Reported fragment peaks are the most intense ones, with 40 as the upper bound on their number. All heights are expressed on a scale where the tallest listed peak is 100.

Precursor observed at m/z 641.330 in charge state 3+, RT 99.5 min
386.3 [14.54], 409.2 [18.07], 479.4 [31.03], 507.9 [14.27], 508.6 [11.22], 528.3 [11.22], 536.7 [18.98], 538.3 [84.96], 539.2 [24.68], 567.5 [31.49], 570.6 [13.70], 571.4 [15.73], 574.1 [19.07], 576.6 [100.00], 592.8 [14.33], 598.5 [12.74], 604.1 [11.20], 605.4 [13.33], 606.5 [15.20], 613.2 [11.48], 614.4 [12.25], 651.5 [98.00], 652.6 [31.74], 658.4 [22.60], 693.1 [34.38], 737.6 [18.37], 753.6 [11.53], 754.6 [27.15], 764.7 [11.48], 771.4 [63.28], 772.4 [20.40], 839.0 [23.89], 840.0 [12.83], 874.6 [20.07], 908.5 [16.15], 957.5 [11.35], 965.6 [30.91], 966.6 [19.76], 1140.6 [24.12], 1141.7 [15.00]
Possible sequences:
#1 SK[Carbamyl]GDNLLWGGSLIEYAR, probability 75%
#2 [Carbamyl]-SKGDNLLWGGSLIEYAR, probability 10%
Localization is not certain.
Precursor neutral mass: 1920.968 Da
Matched peaks under the best match: b7++ at 386.3, y3 at 409.2, b8++ at 479.4, b9++ at 507.9, y4 at 538.3, y4 isotope at 539.2, y10-H2O++ at 567.5, y10++ at 576.6, y5 at 651.5, y5 isotope at 652.6, b6 at 658.4, b13++ at 693.1, y13-H2O++ at 737.6, b7 at 771.4, b7 isotope at 772.4, b15++ at 839.0, b16++ at 874.6, y8 at 908.5, b8 at 957.5, y9 at 965.6, y9 isotope at 966.6, b11-H2O at 1140.6, b11-H2O isotope at 1141.7

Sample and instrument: Organisms in this study: Triticum aestivum and [Pennisetum] glaucum subsp. monodii. Comparative physiological and proteomic study of drought stress responses in drought-tolerant and susceptible genotypes of pearl millet (843-22B, ICTP8203) and wheat (White Fife, TRI 5630). Roots, leaves and seeds were collected from well-watered control and drought-stressed plants with four biological replicates per condition to define stay-green and senescence proteome signatures. Digestion was done with trypsin. Spectra from LTQ Orbitrap Elite, fragmentation method CID. Expect fragment mass errors of up to 0.5 m/z.